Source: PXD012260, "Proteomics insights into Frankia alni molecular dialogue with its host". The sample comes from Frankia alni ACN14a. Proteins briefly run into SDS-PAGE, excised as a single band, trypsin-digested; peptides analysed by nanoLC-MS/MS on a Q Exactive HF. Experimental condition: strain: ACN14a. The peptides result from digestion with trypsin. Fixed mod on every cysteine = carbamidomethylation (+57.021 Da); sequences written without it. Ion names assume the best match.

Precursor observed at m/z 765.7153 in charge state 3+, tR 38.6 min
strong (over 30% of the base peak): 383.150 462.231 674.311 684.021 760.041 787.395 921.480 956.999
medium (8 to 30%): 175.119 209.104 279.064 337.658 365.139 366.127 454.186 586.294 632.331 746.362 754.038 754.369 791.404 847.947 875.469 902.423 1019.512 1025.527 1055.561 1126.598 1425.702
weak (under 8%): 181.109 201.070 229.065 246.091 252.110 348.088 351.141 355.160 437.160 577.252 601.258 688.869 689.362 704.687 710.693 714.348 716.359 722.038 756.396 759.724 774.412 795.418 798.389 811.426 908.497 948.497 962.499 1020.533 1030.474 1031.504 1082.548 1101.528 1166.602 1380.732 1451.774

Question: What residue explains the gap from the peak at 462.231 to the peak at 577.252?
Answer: The spacing comes out at 115.021. That corresponds to aspartate (D), residue mass 115.027.

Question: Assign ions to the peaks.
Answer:
175.12: y1
181.11: internal-HA-CO
209.10: internal-HA
229.07: b2-NH3
246.09: b2
252.11: internal-NH
337.66: y6^2
365.14: b3-H2O
366.13: b3-NH3
383.15: b3
437.16: b4-NH3
454.19: b4
462.23: y4
577.25: y5
601.26: b5
674.31: y6
684.02: y19^3
722.04: y20^3
746.36: b14-NH3^2
760.04: parent-NH3^3
787.40: y7
791.40: y15^2
811.43: b15^2
847.95: y16^2
902.42: y8
921.48: y17^2
957.00: y18^2
1025.53: y19^2
1030.47: y9
1082.55: y20^2
1101.53: y10
1425.70: y14

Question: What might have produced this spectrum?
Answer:
1. MNHAFIRPGGLAQDLPDGTER (99%)